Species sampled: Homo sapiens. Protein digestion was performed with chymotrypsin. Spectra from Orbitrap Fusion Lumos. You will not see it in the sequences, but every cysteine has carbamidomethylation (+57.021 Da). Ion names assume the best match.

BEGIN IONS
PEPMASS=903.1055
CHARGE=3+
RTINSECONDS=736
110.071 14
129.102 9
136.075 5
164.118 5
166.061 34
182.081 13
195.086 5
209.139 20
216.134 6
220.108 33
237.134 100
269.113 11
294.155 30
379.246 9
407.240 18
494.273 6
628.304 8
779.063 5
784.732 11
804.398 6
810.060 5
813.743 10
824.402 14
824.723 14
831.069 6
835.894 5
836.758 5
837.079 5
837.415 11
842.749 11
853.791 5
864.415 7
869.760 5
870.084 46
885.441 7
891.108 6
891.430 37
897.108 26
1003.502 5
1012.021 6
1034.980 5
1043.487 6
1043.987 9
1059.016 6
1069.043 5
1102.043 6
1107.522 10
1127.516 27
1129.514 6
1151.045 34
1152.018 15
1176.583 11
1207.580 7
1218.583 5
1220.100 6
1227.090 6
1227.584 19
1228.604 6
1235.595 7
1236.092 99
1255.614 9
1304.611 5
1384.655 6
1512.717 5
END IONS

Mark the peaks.
182.081: y1 +Y | 269.113: y2 +S | 1127.516: y11 | 1255.614: y12 +K | 628.304: y12^2+ | 1384.655: y13 +Q[+0.9840] | 1512.717: y15 +GA | 835.894: y17^2+ +AS | 1043.487: y21^2+ | 1107.522: y22^2+ +K | 1151.045: y23^2+ +S | 1207.580: y24^2+ +L | 1236.092: y25^2+ +G | 824.402: y25^3+ | 1304.611: y26^2+ +H | 870.084: y26^3+ | 237.134: b2 +VH | 294.155: b3 +G | 407.240: b4 +L | 494.273: b5 +S | 1012.021: b20^2+ | 1069.043: b22^2+ +GG | 1176.583: b24^2+ +SQ | 1220.100: b25^2+ +S | 1227.090: y25-H2O^2+ | 1227.584: y25-NH3^2+ | 1235.595: b13-NH3 | 1003.502: b20-NH3^2+ | 209.139: a2 | 379.246: a4 | 897.108: p-H2O^3+ | 195.086: int HG | 216.134: int SK | 110.071: H immonium | 136.075: Y immonium | 1043.987: y21^2+ isotope

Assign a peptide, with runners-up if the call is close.
VHGLSKEQASASGAQ[+0.9840]KGRTQGGSQSSY, 95%